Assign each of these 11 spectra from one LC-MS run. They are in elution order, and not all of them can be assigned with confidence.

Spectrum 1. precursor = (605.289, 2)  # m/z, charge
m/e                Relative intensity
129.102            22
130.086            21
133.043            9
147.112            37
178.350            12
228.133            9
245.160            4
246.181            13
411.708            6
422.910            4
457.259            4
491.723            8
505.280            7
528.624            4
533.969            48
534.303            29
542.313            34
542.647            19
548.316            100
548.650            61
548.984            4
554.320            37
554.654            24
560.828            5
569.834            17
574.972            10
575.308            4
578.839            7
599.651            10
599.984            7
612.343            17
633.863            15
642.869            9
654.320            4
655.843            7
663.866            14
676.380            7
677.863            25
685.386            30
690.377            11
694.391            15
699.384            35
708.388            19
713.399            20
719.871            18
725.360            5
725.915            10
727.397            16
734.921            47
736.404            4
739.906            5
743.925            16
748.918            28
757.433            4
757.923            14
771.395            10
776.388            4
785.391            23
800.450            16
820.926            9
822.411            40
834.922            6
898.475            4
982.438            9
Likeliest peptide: GAVC[Carbamidomethyl]PASSTFGR
Estimated confidence: likely, 75%
Also possible: none in contention
Ions assigned:
immonium C(cam): 133.043
b3: 228.133
y8++: 411.708
y9++: 491.723
y6: 654.320
y7: 725.360
y8: 822.411
y9: 982.438

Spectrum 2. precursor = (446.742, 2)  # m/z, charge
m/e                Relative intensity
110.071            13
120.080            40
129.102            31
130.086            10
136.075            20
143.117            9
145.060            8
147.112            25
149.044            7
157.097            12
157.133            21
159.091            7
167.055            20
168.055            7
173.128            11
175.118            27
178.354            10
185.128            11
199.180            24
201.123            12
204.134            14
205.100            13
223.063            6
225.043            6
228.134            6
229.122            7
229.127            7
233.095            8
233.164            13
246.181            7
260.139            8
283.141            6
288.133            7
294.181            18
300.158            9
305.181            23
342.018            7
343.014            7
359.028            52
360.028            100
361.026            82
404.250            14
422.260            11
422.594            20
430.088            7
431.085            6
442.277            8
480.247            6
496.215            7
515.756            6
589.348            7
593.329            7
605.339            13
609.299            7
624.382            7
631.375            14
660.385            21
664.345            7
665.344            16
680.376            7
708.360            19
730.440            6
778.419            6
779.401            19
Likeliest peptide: LADLADFK
Estimated confidence: confident, 99%
Also possible: none in contention
Cleavage: one end was not made by the enzyme
Ions assigned:
immonium F: 120.080
y1-H2O: 129.102
y1-NH3: 130.086
y1: 147.112
a2: 157.133
b2: 185.128
y2: 294.181
b3: 300.158
y4: 480.247
y5: 593.329
y6: 708.360
y7: 779.401

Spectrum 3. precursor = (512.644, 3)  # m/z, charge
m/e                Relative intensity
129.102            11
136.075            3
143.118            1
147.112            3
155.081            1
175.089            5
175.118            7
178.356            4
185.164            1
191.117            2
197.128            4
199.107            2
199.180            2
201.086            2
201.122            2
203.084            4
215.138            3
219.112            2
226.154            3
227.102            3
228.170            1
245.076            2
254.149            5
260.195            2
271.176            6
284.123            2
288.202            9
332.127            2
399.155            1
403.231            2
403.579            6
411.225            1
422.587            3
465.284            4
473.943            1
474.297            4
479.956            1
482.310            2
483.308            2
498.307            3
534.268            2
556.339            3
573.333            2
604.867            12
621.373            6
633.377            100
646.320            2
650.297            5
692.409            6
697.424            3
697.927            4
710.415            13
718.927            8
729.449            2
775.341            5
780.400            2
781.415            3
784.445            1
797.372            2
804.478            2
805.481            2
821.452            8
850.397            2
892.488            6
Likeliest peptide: VK[Carbamyl]GPFQVVRPPLR
Estimated confidence: likely, 80%
Also possible: [Carbamyl]-VKGPFQVVRPPLR - unlikely, 10%
Ions assigned under the best match:
int(GP): 155.081
y1: 175.118
b2-NH3: 254.149
b2: 271.176
y2: 288.202
y10+++: 403.579
y11+++: 422.587
y4-NH3: 465.284
y8-NH3++: 474.297
y4: 482.310
y9++: 556.339
y10++: 604.867
y11++: 633.377
y12-NH3++: 710.415
y12++: 718.927

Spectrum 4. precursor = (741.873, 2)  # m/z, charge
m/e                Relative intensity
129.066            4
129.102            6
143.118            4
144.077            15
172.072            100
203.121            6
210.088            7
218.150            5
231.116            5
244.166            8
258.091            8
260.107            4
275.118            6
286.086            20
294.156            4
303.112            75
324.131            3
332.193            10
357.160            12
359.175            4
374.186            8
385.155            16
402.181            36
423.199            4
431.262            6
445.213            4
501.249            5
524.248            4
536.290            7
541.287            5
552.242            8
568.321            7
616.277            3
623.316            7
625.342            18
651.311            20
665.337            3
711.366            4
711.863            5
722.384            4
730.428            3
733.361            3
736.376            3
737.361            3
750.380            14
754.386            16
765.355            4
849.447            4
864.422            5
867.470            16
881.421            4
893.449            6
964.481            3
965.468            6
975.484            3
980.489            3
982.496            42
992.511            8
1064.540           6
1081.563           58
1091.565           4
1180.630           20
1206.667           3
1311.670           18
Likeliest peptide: [Carbamyl]-QMVVDIEGHVNKA
Estimated confidence: probable, 90%
Also possible: none in contention
Ions assigned:
a1: 144.077
b1: 172.072
int(MV-CO): 203.121
y2: 218.150
int(MV): 231.116
a2: 275.118
b2-NH3: 286.086
int(GHV): 294.156
b2: 303.112
int(EGH): 324.131
y3: 332.193
a3: 374.186
b3-NH3: 385.155
b3: 402.181
int(EGHV): 423.199
y4: 431.262
int(MVVD): 445.213
b4: 501.249
y10++: 541.287
y5: 568.321
b5: 616.277
y6: 625.342
prec-NH3++: 733.361
y7-H2O: 736.376
y7-NH3: 737.361
y7: 754.386
y8: 867.470
y9-H2O: 964.481
y9-NH3: 965.468
y9: 982.496
y10-NH3: 1064.540
y10: 1081.563
y11: 1180.630
y12: 1311.670

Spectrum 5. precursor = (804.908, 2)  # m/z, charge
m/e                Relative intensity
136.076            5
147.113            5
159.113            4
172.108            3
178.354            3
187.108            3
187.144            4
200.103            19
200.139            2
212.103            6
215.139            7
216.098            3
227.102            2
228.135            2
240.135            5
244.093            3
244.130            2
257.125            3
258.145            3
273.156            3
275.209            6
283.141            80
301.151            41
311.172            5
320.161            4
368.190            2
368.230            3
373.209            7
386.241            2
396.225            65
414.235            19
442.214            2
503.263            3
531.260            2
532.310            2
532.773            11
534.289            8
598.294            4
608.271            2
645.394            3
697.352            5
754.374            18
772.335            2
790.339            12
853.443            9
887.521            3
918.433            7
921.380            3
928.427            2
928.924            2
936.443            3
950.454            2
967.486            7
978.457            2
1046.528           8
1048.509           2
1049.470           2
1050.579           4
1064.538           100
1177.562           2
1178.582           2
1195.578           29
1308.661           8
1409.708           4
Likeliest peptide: [Carbamyl]-GVTLMPNVGYGSDKK
Estimated confidence: probable, 90%
Also possible: none in contention
Ions assigned:
immonium Y: 136.076
y1: 147.113
a2: 172.108
int(TL-CO): 187.144
b2: 200.103
int(PN): 212.103
int(TL): 215.139
int(DK): 244.130
a3: 273.156
y2: 275.209
b3-H2O: 283.141
b3: 301.151
int(PNV): 311.172
int(VGY): 320.161
int(PNVG): 368.190
y3-NH3: 373.209
a4: 386.241
b4-H2O: 396.225
b4: 414.235
int(MPNV): 442.214
int(PNVGY): 531.260
y10++: 532.773
y5: 534.289
y11++: 598.294
y6: 697.352
y7: 754.374
y8: 853.443
y9-NH3: 950.454
y9: 967.486
y10-H2O: 1046.528
y10: 1064.538
y11-H2O: 1177.562
y11: 1195.578
y12: 1308.661
y13: 1409.708

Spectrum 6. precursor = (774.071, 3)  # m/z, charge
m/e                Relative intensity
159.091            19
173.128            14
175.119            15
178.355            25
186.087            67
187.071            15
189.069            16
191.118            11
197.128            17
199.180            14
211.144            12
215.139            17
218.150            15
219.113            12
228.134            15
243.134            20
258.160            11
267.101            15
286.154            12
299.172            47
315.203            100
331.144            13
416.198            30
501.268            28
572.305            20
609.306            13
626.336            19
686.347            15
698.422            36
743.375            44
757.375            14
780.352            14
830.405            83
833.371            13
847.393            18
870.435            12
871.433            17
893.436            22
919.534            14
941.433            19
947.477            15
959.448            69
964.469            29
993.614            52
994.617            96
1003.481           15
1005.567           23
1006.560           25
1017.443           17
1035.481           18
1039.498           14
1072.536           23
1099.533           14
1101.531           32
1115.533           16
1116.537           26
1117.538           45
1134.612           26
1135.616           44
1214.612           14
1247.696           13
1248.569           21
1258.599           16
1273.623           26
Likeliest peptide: KLYSLEANSVIHALC[Carbamidomethyl]FSPNR as its M+1 isotope
Estimated confidence: likely, 80%
Also possible: none in contention
Ions assigned:
y1: 175.119
y6: 780.352
y7: 893.436
y8: 964.469
y18++: 1039.498
y9: 1101.531
y10: 1214.612

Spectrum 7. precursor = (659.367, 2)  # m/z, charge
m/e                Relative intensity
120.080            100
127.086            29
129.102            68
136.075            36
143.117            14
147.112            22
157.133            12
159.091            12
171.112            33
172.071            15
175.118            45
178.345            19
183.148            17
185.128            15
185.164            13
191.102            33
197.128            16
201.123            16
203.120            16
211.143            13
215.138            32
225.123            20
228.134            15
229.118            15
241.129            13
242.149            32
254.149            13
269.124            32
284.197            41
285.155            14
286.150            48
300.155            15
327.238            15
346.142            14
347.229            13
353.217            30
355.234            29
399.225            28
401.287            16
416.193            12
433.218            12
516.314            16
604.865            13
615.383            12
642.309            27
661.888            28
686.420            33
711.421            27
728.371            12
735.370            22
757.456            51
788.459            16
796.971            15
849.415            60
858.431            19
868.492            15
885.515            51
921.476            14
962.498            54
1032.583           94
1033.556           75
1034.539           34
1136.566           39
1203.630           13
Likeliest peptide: LGLALNC[Carbamidomethyl]DLSLK as its M+1 isotope
Estimated confidence: confident, 99%
Also possible: none in contention
Taxon: Arabidopsis thaliana
Ions assigned:
y1-H2O: 129.102
a2: 143.117
y1: 147.112
b2: 171.112
b3: 284.197
a4: 327.238
y3: 347.229
b4: 355.234
y6: 735.370
y7: 849.415
y8: 962.498
y11: 1203.630

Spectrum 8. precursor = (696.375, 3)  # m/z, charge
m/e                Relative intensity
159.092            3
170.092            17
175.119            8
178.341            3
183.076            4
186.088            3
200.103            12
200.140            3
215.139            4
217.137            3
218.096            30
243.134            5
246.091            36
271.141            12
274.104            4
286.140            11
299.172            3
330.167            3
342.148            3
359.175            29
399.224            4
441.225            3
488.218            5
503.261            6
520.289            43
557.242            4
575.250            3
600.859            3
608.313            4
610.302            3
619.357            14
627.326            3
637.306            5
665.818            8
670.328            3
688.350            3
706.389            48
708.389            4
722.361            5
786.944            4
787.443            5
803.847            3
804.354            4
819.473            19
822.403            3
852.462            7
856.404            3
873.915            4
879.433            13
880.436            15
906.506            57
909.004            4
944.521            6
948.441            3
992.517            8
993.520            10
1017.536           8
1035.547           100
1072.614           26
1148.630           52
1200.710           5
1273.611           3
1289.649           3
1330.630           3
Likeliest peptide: AQALMSADVKPEQFAILVR
Estimated confidence: likely, 75%
Also possible: none in contention
Ions assigned:
y1: 175.119
b2-NH3: 183.076
b2: 200.103
b3: 271.141
y10++: 600.859
y14++: 786.944
y14++ isotope: 787.443
y15++: 852.462
y16++: 909.004
y17++: 944.521
y9: 1072.614
y10: 1200.710

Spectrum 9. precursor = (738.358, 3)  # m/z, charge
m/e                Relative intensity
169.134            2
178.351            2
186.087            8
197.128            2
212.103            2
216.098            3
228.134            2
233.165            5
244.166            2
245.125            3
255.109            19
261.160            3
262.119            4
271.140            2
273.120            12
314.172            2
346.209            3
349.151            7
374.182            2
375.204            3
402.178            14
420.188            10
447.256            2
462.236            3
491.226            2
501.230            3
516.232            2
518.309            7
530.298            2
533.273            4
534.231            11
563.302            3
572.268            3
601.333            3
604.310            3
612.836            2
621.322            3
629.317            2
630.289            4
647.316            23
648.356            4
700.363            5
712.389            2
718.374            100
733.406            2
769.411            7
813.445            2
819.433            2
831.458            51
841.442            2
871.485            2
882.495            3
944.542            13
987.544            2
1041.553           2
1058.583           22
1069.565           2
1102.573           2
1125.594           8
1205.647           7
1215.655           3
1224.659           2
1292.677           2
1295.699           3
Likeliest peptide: AGSMDNGDGIAVGWLGH[Carbamidomethyl]PVFR
Estimated confidence: possible, 40%
Also possible: none in contention
Ions assigned:
b3: 216.098
y4: 518.309
y9++: 563.302
y10++: 612.836
y11++: 648.356
y5: 712.389
y13++: 733.406
y6: 769.411
y15++: 819.433
y7: 882.495
y9: 1125.594
y10: 1224.659
y11: 1295.699

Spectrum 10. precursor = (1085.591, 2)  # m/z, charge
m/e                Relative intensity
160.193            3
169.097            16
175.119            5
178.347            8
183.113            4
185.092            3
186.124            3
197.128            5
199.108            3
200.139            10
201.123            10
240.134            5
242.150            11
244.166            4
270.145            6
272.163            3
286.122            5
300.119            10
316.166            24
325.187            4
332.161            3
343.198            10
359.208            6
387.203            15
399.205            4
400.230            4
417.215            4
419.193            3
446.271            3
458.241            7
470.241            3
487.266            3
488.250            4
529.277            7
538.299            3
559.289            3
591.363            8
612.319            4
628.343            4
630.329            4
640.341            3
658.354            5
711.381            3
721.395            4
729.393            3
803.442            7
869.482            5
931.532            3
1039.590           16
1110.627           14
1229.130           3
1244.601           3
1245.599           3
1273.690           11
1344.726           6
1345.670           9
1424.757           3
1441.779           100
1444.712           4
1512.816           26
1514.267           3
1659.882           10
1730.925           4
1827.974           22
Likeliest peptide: AAVTPAFAPAYAGIN[Ammonia-loss]GLGVSLAR
Estimated confidence: likely, 70%
Also possible: none in contention
Ions assigned:
int(PA): 169.097
y1: 175.119
int(VT-H2O): 183.113
int(TP): 199.108
int(VT): 201.123
int(APA): 240.134
b3: 242.150
int(TPA): 270.145
int(AVT): 272.163
int(PAF): 316.166
b4-H2O: 325.187
int(PAY): 332.161
b4: 343.198
int(PAFA): 387.203
int(TPAF): 417.215
y4: 446.271
y13-H2O++: 628.343
b7-H2O: 640.341
b7: 658.354
b8-H2O: 711.381
y15++: 721.395
b8: 729.393
y9: 869.482
y11: 1039.590
y12: 1110.627
y13: 1273.690
y14: 1344.726
y15-NH3: 1424.757
y15: 1441.779
y16: 1512.816
y17: 1659.882
y18: 1730.925
y19: 1827.974

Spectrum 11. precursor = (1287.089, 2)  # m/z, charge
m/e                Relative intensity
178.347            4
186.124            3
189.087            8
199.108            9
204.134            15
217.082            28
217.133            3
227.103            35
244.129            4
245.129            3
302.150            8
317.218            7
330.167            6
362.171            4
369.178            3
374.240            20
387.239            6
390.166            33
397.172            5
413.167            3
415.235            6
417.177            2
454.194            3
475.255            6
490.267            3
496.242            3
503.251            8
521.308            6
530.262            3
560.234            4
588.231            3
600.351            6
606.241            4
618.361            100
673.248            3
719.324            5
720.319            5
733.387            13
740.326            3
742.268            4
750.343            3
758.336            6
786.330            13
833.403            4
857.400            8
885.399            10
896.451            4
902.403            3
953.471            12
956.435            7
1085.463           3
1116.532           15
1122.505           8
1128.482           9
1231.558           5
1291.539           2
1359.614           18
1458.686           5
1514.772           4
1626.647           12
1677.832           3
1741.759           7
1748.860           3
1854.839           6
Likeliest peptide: SEIPEYLN[Ammonia-loss]GEVAGDYGYDPFGLGK
Estimated confidence: likely, 70%
Also possible: none in contention
Ions assigned:
y2-H2O: 186.124
a2: 189.087
int(PE-CO): 199.108
y2: 204.134
b2: 217.082
int(PF-CO): 217.133
int(PE): 227.103
int(PF): 245.129
int(PFG): 302.150
y3: 317.218
b3: 330.167
y4: 374.240
int(PEY): 390.166
int(LN[Ammonia-loss]GE): 397.172
int(PFGL): 415.235
int(DPFG): 417.177
int(IPEY): 503.251
y5: 521.308
y6: 618.361
b6: 719.324
y7: 733.387
y8: 896.451
y9: 953.471
y10: 1116.532
y21++: 1122.505
y11: 1231.558
y13: 1359.614
y14: 1458.686
y17: 1741.759
y18: 1854.839

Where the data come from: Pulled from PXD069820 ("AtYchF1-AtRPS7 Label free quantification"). organism=Arabidopsis thaliana. Label-free proteomics of Arabidopsis seedlings overexpressing AtYchF1 or AtRPS7 in their respective knockdown mutant backgrounds. Lines expressing interaction-deficient mutant forms are included to assess the functional significance of the YchF1–RPS7 interaction, with Columbia wild type as a control. Conditions of this sample: material: whole seedlings; time: 11 days old. Protease: trypsin. Instrument: Orbitrap Fusion Lumos, HCD.